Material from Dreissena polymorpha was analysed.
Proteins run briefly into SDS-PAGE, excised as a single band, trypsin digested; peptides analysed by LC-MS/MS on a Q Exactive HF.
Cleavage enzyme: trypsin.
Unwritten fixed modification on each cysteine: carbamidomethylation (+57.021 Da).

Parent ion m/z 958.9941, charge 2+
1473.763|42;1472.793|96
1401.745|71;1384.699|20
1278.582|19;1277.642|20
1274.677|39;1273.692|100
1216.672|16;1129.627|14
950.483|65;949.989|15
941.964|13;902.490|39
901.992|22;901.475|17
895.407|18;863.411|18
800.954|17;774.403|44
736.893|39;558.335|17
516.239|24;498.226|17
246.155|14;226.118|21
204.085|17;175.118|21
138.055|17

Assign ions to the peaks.
- y1 +R, 175.12
- y2 +A, 246.16
- y5 +LAQ, 558.34
- y7 +SE, 774.40
- y8 +K, 902.49
- y10 +NL, 1129.63
- y11 +S, 1216.67
- y12 +G, 1273.69
- y13 +Q, 1401.75
- y14 +A, 1472.79
- y14^2, 736.89
- y15^2 +K, 800.95
- y17^2 +SN, 901.48
- b5, 516.24
- y13-NH3, 1384.70
- b5-H2O, 498.23
- b17-NH3^2, 863.41
- prec-H2O^2, 949.99
- prec-NH3^2, 950.48

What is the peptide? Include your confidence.
DSNKAQGSNLKSELAQAR (prob. 99%)